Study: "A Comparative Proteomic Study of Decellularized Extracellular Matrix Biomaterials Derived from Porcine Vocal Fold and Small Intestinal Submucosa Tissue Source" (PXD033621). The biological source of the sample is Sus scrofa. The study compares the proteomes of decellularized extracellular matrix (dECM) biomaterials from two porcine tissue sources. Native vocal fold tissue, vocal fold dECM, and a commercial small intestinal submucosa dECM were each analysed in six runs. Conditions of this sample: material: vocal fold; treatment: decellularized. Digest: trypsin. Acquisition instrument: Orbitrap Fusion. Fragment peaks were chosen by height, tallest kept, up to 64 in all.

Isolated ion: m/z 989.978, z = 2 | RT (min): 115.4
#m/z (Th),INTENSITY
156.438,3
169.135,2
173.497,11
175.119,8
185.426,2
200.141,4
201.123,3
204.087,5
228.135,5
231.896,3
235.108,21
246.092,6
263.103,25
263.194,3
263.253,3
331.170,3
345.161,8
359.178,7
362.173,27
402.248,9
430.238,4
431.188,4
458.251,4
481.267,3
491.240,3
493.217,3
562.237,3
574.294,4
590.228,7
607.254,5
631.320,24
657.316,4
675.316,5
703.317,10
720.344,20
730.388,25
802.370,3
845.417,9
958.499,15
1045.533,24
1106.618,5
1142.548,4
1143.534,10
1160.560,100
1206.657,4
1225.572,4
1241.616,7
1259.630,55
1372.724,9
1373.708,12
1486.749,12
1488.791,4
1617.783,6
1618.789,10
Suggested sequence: DFVMNLVN[Deamidated]SLDVGGDNIR (99%)
Modified residues: deamidation on N8
Theoretical neutral mass: 1977.9466 Da
Cleavages seen: 14 of 17
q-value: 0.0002
Observed mass: 1977.941 Da
Peak labels:
y1: 175.119
internal NL-CO: 200.141
internal SL: 201.123
internal NL: 228.135
a2: 235.108
internal MN: 246.092
b2: 263.103
internal VMN: 345.161
internal MNL: 359.178
b3: 362.173
y3: 402.248
b4: 493.217
y5: 574.294
b5-NH3: 590.228
b5: 607.254
y6: 631.320
b6-NH3: 703.317
b6: 720.344
y7: 730.388
y8: 845.417
y9: 958.499
y10: 1045.533
y11-H2O: 1142.548
y11-NH3: 1143.534
y11: 1160.560
y12-H2O: 1241.616
y12: 1259.630
y13: 1372.724
y14: 1486.749
y15: 1617.783
y15 13C: 1618.789